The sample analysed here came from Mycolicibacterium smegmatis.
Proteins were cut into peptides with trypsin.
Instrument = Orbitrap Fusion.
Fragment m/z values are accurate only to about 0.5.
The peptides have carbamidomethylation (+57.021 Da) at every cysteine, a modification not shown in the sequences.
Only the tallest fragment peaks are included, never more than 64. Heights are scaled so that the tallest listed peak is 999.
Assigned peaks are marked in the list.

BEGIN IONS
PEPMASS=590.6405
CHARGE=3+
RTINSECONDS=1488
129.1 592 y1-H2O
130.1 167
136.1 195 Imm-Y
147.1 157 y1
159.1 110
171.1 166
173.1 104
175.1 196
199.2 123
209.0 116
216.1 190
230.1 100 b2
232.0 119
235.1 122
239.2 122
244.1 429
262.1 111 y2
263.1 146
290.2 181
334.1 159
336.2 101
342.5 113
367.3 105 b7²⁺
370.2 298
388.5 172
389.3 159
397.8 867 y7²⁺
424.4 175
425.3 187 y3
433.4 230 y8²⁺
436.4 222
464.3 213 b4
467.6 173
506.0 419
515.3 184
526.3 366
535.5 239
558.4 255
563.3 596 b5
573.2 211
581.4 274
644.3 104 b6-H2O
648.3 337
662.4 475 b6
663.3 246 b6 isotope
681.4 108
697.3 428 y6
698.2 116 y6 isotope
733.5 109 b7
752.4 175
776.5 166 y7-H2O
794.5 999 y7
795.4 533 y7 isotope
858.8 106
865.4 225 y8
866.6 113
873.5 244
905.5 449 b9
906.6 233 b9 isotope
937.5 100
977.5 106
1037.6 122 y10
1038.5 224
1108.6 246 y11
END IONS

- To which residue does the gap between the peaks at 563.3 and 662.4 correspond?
  Here the gap is 99.1, a match for valine (V) with its residue mass of 99.1.

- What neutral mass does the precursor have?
  Evaluating 3 × (m/z − 1.00728) gives 1768.900 Da.

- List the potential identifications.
  KTAYVVAGDAPGSKYDK
Est. probability: 0.99
Close rivals: n/a

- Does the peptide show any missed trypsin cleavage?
  Cleavage was missed after K1 and K14, for a total of 2.